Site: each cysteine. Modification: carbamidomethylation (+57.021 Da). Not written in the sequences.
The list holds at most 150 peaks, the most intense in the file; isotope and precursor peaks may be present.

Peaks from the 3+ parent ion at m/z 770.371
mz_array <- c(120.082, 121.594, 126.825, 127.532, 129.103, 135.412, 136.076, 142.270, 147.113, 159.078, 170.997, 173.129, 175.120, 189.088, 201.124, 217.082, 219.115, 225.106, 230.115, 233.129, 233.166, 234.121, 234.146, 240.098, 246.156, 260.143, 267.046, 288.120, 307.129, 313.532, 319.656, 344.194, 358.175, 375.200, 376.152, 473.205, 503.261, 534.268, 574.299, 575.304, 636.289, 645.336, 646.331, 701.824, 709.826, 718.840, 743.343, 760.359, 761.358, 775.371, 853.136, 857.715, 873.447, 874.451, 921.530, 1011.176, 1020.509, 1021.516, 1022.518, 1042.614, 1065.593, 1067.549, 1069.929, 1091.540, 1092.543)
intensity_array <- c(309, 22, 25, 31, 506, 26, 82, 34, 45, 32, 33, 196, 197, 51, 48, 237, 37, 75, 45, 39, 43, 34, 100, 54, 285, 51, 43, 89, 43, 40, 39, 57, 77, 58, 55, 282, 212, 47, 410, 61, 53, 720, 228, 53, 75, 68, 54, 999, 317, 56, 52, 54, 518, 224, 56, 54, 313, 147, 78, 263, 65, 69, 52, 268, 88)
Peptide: KMPPYDEQTQAFIDAAQEAR
Confidence: firm, 99%
Close rivals: -
Chemical formula: C100H153N27O34S; Backbone bonds with an ion: 11 of 19; Protein: Glucosidase 2 subunit beta (PRKCSH, P14314); Location: 355-374; Protein's organism: Homo sapiens; Measured neutral mass: 2308.091 Da
Peak identities:
760.359: y7
645.336: y6
873.447: y8
574.299: y5
761.358: y7 iso1
1020.509: y9
120.082: imm(F)
246.156: y2
473.205: internal PPYD
1091.540: y10
874.451: y8 iso1
503.261: y4
175.120: y1
1021.516: y9 iso1
1092.543: y10 iso1
136.076: imm(Y)
1022.518: y9 iso2
358.175: y3-NH3
709.826: b12-H2O(2+)
718.840: b12(2+)
575.304: y5 iso1
375.200: y3
775.371: b13(2+)
376.152: internal PYD
743.343: y7-NH3
636.289: b11-H2O(2+)
260.143: b2
230.115: internal QT
219.115: b4-NH3(2+)

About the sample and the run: The specimen is from Homo sapiens. The data were collected using HCD fragmentation.